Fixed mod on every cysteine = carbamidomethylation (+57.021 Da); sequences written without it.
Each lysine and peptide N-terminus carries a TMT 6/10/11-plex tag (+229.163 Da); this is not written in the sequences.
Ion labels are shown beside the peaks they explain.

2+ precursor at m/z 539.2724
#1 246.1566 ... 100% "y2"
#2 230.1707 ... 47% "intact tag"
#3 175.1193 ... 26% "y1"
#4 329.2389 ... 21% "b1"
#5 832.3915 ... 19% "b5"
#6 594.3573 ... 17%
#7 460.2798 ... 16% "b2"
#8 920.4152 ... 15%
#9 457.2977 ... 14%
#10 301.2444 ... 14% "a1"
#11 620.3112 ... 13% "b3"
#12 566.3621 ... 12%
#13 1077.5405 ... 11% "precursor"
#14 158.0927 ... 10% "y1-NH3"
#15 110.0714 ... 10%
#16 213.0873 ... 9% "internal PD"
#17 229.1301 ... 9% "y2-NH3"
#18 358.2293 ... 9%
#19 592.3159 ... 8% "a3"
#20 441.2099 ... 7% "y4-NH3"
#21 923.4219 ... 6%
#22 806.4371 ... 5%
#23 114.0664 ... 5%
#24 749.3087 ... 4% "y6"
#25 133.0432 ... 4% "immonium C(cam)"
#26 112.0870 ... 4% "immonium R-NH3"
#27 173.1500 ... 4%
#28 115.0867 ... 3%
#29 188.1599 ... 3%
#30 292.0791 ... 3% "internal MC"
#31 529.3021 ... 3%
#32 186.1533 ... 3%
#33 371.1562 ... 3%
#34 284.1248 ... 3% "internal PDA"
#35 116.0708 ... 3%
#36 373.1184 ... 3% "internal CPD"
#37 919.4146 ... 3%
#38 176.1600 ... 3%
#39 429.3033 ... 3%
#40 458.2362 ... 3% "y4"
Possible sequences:
- VMCPDAR (high, 98%)
Modifications: only the fixed ones
Molecular formula: C41[13C]4H77N12[15N]O13S2
Calculated monoisotopic mass: 1076.5310 Da
Precursor error: -0.7 ppm
Backbone bonds with an ion: 5 of 6
Species: Homo sapiens
Cleavage: one end was not made by the enzyme
Residues the ladder does not order: P4-D5

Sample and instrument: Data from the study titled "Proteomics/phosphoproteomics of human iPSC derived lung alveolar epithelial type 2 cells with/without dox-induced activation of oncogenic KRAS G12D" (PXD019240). Species sampled: Homo sapiens. Conditions of this sample: strain: iPSC line with NKX2-1 GFP and SFTPC tdTomato reporters; material: iPSC-derived alveolar epithelial type 2 cells; genotype: doxycycline-inducible KRAS G12D in AAVS1; extract: whole proteome; tmt mix: doxycycline vs vehicle. Enzyme: trypsin. Note that the instrument was Q Exactive HF-X. Processing: isotope clusters collapsed and converted to charge 1; other peaks left as measured.